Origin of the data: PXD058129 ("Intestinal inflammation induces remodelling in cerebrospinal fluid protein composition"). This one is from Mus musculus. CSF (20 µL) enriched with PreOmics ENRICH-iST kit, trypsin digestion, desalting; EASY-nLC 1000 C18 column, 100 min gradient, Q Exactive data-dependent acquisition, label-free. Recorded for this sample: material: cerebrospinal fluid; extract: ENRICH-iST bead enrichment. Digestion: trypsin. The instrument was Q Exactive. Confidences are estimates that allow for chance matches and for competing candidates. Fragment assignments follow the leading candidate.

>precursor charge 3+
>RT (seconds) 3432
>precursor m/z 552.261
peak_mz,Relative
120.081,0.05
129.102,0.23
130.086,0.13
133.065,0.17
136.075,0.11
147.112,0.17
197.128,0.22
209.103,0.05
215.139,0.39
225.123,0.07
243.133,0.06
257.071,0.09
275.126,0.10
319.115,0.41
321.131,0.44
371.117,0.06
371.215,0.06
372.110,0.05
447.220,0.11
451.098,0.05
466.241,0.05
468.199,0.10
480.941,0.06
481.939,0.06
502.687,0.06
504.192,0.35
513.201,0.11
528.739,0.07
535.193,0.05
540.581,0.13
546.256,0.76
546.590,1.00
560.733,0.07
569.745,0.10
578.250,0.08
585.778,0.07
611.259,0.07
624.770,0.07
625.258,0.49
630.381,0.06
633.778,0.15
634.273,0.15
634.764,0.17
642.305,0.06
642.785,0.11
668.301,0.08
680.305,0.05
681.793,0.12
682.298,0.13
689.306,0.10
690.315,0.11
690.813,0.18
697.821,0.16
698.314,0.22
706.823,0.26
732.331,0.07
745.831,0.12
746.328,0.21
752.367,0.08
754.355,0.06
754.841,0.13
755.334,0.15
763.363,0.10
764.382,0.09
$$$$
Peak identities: 147.11 y1 +K; 630.38 y5; 528.74 y9²⁺; 642.31 y11²⁺ +NL; 706.82 y12²⁺ +E; 763.36 y13²⁺ +L; 243.13 b2 +EL; 129.10 y1-H2O; 130.09 y1-NH3; 697.82 y12-H2O²⁺; 698.31 y12-NH3²⁺; 754.36 y13-H2O²⁺; 225.12 b2-H2O; 215.14 a2; 546.26 parent-H2O³⁺; 546.59 parent-NH3³⁺
Top candidate: ELENLAAMDLELQK, carrying a calcium ion in place of two protons (+37.947 Da) at an undetermined site
Chance of being right: 0.35
Not ruled out: none of these (prob. 0.65)
Precursor neutral mass: 1653.761 Da